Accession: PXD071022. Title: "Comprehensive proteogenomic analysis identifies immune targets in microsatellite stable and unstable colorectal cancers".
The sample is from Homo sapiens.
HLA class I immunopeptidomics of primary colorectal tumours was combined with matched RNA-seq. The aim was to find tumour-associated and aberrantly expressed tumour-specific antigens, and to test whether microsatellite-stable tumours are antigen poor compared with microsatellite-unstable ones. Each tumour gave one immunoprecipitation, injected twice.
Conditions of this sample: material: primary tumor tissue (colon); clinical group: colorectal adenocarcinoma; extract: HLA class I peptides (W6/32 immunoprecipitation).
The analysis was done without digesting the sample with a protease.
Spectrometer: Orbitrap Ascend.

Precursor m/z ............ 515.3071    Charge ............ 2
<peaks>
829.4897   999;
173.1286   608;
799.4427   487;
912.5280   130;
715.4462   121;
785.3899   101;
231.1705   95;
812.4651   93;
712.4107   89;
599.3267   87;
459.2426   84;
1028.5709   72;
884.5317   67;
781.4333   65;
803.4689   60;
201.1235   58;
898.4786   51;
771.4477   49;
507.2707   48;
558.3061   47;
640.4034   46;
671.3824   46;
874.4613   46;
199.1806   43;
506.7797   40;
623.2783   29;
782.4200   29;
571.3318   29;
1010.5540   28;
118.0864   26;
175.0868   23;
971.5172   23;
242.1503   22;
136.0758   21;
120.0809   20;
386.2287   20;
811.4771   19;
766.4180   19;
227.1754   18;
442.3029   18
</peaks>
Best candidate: SINSRLQLV (confident, 99%)
Modifications: none | Elemental formula: C44H80N14O14 | Theoretical neutral mass: 1028.5978 Da | Mass error: +1.8 ppm | Intensity explained: 73% | Bonds covered: 5 of 8 | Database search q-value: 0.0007 | Neutral mass: 1028.600 Da
Fragment matches: 829.4897 [y7]; 173.1286 [a2]; 799.4427 [b7]; 912.5280 [b8]; 715.4462 [y6]; 231.1705 [y2]; 812.4651 [y7-17]; 884.5317 [a8]; 781.4333 [b7-18]; 201.1235 [b2]; 771.4477 [a7]; 671.3824 [b6]; 782.4200 [b7-17]; 118.0864 [y1]; 242.1503 [int(LQ)]; 811.4771 [y7-18]